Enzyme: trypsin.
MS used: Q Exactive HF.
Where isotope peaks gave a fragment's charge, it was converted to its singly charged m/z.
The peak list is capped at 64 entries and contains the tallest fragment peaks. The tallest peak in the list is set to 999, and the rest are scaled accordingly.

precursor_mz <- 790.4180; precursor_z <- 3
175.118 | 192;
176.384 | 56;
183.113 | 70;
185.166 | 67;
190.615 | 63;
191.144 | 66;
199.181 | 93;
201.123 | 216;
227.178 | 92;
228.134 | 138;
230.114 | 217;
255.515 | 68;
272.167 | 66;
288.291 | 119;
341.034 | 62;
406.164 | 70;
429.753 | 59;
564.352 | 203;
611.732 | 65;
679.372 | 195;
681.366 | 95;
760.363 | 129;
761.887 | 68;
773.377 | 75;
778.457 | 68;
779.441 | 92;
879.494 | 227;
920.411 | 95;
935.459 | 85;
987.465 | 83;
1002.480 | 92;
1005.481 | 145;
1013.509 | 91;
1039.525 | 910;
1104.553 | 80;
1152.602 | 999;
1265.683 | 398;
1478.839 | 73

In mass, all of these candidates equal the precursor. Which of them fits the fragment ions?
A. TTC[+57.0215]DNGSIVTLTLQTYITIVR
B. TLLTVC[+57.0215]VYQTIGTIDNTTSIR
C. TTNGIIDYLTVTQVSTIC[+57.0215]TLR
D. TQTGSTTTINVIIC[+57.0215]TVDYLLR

Option D, TQTGSTTTINVIIC[+57.0215]TVDYLLR.

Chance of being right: 0.99
Fragment matches:
mz,ion
175.118,y1
564.352,y4
679.372,y5
778.457,y6
879.494,y7
1039.525,y8
1152.602,y9
1265.683,y10
230.114,b2
1005.481,b10
1104.553,b11
987.465,b10-H2O
183.113,internal TV-H2O
201.123,internal TV
228.134,internal IN